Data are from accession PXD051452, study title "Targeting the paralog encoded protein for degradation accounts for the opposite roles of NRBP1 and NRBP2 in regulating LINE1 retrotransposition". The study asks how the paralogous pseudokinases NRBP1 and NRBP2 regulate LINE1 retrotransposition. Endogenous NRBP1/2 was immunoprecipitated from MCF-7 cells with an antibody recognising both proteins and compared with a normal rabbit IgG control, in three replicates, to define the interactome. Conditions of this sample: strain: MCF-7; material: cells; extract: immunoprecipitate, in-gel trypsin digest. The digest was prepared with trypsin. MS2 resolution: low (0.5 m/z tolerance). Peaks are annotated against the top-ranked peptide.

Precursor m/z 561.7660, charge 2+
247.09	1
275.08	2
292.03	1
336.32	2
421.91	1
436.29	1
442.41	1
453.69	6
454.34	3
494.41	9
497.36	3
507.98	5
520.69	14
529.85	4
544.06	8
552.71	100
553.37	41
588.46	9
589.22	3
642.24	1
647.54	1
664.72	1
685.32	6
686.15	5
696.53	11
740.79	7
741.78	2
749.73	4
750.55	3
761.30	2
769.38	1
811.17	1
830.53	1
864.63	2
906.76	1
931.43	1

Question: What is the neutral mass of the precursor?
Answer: Take the m/z, subtract 1.00728, multiply what remains by 2, and you get 1121.517 Da.

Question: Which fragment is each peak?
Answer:
m/z 453.69: y7++
m/z 494.41: y4
m/z 497.36: y8++
m/z 552.71: precursor-H2O++

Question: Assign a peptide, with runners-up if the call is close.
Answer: ESHQM[+15.9949]SIFK (confidence 0.98)

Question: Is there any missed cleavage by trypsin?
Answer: Zero missed sites.

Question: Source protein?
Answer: Unconventional myosin-Vb (MYO5B, Q9ULV0), residues 319 to 327.

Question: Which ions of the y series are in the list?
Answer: y4, y7 and y8.